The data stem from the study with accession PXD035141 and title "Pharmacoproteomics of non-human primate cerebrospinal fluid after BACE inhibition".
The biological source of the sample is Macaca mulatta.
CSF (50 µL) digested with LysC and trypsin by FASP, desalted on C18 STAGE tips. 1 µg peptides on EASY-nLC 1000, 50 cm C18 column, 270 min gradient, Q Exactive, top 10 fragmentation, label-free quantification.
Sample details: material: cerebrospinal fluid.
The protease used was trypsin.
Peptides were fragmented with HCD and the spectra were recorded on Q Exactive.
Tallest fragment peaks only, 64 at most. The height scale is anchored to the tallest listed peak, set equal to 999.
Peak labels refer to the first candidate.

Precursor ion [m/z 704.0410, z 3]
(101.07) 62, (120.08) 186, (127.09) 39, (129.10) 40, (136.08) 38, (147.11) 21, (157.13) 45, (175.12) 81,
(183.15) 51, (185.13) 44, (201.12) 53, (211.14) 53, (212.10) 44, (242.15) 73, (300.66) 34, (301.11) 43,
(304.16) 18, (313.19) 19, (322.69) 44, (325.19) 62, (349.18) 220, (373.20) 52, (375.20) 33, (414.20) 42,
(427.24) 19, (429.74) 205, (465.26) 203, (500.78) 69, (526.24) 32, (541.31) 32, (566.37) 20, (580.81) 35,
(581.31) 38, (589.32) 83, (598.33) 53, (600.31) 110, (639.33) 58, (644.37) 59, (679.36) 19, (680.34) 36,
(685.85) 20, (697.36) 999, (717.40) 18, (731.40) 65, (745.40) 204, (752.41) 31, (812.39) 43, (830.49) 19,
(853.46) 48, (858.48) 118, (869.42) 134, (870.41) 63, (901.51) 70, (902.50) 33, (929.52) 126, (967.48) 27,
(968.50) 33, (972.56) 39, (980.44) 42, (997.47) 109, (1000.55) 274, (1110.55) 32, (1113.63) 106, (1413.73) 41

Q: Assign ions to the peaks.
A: 175.12 y1; 304.16 y2; 375.20 y3; 600.31 y5; 300.66 y5²⁺; 697.36 y6; 349.18 y6²⁺; 812.39 y7; 869.42 y8; 997.47 y9; 1110.55 y10; 541.31 b5; 598.33 b6; 745.40 b7; 373.20 b7²⁺; 858.48 b8; 429.74 b8²⁺; 929.52 b9; 465.26 b9²⁺; 1000.55 b10; 500.78 b10²⁺; 1113.63 b11; 968.50 b19²⁺; 679.36 y6-H2O; 680.34 y6-NH3; 980.44 y9-NH3; 830.49 a8; 972.56 a10; 157.13 int. AL-CO; 185.13 int. AL; 242.15 int. LQ; 301.11 int. QGD; 313.19 int. ALQ; 414.20 int. LQGD; 101.07 Imm-Q; 120.08 Imm-F

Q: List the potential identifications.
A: RAALEGFLAALQGDPPQAER
Confidence in the match: 0.99

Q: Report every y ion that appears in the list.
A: y1, y2, y3, y5, y6, y7, y8, y9 and y10.

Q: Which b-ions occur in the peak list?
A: b5, b6, b7, b8, b9, b10, b11 and b19.

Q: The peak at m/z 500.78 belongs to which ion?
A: m/z 500.78 = b10²⁺; the first 10 residues (RAALEGFLAA), charge 2+.